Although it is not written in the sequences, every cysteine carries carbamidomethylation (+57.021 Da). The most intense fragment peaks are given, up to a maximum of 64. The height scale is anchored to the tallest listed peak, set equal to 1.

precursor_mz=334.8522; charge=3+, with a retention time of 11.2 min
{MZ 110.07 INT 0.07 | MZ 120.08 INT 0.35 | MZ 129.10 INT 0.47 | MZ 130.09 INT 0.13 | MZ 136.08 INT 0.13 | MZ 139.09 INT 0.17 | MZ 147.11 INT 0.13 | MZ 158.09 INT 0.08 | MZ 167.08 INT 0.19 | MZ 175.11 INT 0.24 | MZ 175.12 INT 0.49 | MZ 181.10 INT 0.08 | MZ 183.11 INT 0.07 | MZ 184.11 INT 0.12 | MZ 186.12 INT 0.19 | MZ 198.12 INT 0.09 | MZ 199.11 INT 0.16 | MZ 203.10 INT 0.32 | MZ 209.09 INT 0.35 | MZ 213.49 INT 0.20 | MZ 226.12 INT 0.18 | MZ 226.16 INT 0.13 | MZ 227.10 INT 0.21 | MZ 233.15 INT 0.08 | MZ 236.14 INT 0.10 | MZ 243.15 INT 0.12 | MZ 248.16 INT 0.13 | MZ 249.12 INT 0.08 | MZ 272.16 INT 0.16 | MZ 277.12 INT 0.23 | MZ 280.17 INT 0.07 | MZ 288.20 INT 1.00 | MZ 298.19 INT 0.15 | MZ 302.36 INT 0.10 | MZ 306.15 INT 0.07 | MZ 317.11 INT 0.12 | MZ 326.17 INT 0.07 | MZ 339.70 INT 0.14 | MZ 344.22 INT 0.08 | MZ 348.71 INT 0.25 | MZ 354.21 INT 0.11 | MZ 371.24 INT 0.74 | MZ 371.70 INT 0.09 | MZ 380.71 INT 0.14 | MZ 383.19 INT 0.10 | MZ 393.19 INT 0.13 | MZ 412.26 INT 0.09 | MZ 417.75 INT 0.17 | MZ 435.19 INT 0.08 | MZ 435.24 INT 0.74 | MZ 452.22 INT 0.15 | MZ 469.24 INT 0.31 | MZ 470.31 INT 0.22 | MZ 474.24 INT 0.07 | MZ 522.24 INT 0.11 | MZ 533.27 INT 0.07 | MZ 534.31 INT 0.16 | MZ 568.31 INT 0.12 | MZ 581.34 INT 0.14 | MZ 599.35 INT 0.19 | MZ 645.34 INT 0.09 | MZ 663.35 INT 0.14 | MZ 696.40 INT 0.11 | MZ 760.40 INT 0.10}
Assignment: NKPEVM(+15.99)LR, 99%
Molecular formula: C42H75N13O13S | Matched intensity: 46% | Bonds covered: 6 of 7 | Cleavage: one end was not made by the enzyme
Annotated peaks: 158.09 [y1-NH3], 175.12 [y1], 226.12 [b2-NH3], 243.15 [b2], 288.20 [y2], 326.17 [internal-PEV], 348.71 [y6-CH4SO 2+], 371.24 [y3-CH4SO], 371.70 [y6-H2O 2+], 380.71 [y6 2+], 435.24 [y3], 452.22 [b4-NH3], 469.24 [b4], 470.31 [y4-CH4SO], 534.31 [y4], 568.31 [b5], 599.35 [y5-CH4SO], 645.34 [y5-H2O], 663.35 [y5], 696.40 [y6-CH4SO], 760.40 [y6]

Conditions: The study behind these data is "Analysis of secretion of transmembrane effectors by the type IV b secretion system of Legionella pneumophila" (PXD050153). The sample was taken from Legionella pneumophila. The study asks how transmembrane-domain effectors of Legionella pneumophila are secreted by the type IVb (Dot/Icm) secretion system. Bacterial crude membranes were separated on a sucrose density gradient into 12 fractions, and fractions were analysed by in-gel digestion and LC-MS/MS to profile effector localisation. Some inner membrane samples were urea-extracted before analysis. Enzyme used for proteolysis: trypsin. MS2 spectra: HCD, acquired on Q Exactive.